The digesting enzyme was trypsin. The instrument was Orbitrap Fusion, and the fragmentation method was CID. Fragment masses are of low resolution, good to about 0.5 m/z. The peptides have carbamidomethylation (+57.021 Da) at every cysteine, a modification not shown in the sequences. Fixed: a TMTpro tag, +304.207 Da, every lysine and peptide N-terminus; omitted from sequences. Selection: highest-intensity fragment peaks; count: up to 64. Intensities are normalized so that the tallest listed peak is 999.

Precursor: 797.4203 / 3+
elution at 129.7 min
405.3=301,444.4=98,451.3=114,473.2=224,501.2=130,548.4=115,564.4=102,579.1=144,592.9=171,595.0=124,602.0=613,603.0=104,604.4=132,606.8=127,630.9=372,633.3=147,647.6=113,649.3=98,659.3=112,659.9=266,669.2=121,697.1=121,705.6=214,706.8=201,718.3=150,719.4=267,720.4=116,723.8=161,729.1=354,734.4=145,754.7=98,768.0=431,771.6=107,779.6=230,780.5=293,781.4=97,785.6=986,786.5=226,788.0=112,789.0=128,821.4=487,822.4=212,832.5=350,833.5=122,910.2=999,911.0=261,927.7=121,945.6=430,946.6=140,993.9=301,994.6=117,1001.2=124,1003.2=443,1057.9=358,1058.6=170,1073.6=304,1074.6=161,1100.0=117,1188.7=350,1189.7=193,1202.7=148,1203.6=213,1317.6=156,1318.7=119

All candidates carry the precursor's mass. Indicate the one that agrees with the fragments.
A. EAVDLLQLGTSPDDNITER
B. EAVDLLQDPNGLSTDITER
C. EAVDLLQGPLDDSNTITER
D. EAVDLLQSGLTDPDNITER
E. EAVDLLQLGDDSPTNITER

Choose B, EAVDLLQDPNGLSTDITER. Matches (b and y ions) = 11 for A, 16 for B, 11 for C, 10 for D and 11 for E.

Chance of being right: 0.99
Matched peaks: 785.6 is b12^2+, 602.0 is y11^2+, 821.4 is y7, 945.6 is b6, 729.1 is b11^2+, 832.5 is b5, 1188.7 is b8, 1073.6 is b7, 993.9 is b16^2+, 405.3 is y3, 719.4 is b4, 822.4 is y7 M+1, 1189.7 is b8 M+1, 1074.6 is b7 M+1, 1317.6 is y12, 1202.7 is y11, 633.3 is y5, 734.4 is y6, 946.6 is b6 M+1, 604.4 is b3, 833.5 is b5 M+1, 1318.7 is y12 M+1, 720.4 is b4 M+1, 659.3 is y12^2+